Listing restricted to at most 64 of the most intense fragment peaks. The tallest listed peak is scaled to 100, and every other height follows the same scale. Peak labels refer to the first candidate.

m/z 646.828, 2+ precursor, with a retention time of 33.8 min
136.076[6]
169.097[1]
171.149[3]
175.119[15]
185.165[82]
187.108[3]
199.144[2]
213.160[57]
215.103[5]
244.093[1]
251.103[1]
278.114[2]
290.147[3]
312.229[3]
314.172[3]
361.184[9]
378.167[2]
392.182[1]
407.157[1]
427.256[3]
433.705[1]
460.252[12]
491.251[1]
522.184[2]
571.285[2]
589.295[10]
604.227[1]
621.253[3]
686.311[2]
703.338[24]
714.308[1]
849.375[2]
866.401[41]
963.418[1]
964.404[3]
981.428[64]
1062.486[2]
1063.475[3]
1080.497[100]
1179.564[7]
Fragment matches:
- y1 +R, 175.12
- y2 +D, 290.15
- y3 +A, 361.18
- y4 +V, 460.25
- y5 +E, 589.30
- y6 +N, 703.34
- y7 +Y, 866.40
- y7++, 433.71
- y8 +D, 981.43
- y9 +V, 1080.50
- y10 +V, 1179.56
- b2 +LV, 213.16
- b3 +V, 312.23
- b4 +D, 427.26
- y5-H2O, 571.29
- y6-NH3, 686.31
- y7-NH3, 849.38
- y8-H2O, 963.42
- y8-NH3, 964.40
- y9-H2O, 1062.49
- y9-NH3, 1063.48
- a2, 185.17
- internal VV-CO, 171.15
- internal VD-CO, 187.11
- internal VV, 199.14
- internal VD, 215.10
- internal NE, 244.09
- internal YN, 278.11
- internal VVD, 314.17
- internal VDY, 378.17
- internal YNE, 407.16
- internal DYNE, 522.18
- imm. Y, 136.08
Candidate: LVVDYNEVADR
Certainty: low
Alternative assignments: IVVDYNEVADR, low
The sequence fits with Ile and with Leu.
Neutral mass: 1291.641 Da

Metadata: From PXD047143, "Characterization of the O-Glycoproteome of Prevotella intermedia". Sample organism: Prevotella intermedia ATCC 25611 = DSM 20706. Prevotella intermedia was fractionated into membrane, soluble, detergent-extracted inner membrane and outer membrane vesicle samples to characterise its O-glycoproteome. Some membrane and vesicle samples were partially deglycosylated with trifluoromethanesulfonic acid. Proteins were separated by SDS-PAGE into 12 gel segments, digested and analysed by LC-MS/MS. Conditions of this sample: strain: ATCC 25611. Proteolytic enzyme: trypsin. Instrument for these spectra: Orbitrap Fusion Lumos.